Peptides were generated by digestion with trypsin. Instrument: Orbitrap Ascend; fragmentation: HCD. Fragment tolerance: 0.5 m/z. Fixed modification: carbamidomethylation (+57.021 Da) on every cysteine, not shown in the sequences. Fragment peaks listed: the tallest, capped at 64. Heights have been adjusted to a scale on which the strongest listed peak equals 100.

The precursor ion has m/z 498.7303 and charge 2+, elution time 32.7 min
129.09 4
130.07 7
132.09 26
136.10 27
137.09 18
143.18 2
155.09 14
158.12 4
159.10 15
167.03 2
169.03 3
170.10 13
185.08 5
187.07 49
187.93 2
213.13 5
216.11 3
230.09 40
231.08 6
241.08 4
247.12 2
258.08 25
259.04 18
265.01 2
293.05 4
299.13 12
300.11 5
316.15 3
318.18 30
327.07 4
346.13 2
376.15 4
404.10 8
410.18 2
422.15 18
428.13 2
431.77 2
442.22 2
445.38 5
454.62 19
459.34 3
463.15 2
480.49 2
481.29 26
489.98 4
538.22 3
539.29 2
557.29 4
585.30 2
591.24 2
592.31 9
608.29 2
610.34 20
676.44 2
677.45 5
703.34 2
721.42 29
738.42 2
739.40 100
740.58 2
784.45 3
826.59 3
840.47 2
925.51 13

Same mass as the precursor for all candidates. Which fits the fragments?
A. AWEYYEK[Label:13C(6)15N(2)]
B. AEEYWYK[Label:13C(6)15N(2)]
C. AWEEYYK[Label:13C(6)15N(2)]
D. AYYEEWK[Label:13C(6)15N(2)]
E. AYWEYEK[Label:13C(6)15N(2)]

Selected: C, AWEEYYK[Label:13C(6)15N(2)]. b and y ions that find a matching peak: 6 for A, 4 for B, 8 for C, 4 for D and 3 for E.

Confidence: confident, 99%
Identified fragments:
| m/z | ion |
|---|---|
| 739.40 | y5 |
| 230.09 | a2 |
| 318.18 | y2 |
| 721.42 | y5-H2O |
| 136.10 | imm. Y |
| 481.29 | y3 |
| 258.08 | b2 |
| 610.34 | y4 |
| 159.10 | imm. W |
| 155.09 | y1 |
| 925.51 | y6 |
| 592.31 | y4-H2O |
| 740.58 | y5 M+1 |